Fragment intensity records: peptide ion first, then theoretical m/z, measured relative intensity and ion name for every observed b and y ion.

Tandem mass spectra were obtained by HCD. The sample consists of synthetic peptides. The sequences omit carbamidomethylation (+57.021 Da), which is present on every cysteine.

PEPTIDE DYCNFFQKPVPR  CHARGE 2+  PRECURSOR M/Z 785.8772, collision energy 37
175.119:14 y1
272.172:47 y2
279.098:20 b2
371.240:5 y3
436.261:4 y7 2+
439.128:18 b3
468.293:100 y4
509.795:2 y8 2+
553.171:5 b4
566.817:2 y9 2+
596.388:36 y5
646.832:5 y10 2+
700.240:12 b5
724.446:36 y6
728.364:1 y11 2+
847.308:1 b6
871.515:58 y7
1018.583:31 y8
1132.626:33 y9
1292.657:16 y10

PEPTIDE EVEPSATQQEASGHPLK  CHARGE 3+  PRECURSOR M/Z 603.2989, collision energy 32
147.113:10 y1
229.118:23 b2
260.197:5 y2
276.169:1 y5 2+
319.685:3 y6 2+
355.203:3 y7 2+
357.250:52 y3
358.161:6 b3
483.754:2 y9 2+
494.309:4 y4
551.330:10 y5
598.307:14 y11 2+
613.283:10 b6
633.826:12 y12 2+
638.362:26 y6
677.341:16 y13 2+
709.399:36 y7
714.330:2 b7
725.868:100 y14 2+
790.389:4 y15 2+
838.442:32 y8
966.500:25 y9
1195.607:12 y11
1266.644:5 y12
1353.676:5 y13

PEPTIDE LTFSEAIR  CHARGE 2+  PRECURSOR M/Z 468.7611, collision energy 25
175.119:3 y1
215.139:30 b2
288.203:2 y2
359.240:6 y3
361.695:11 y6 2+
412.219:3 y7 2+
488.283:10 y4
575.315:39 y5
722.383:100 y6
823.431:29 y7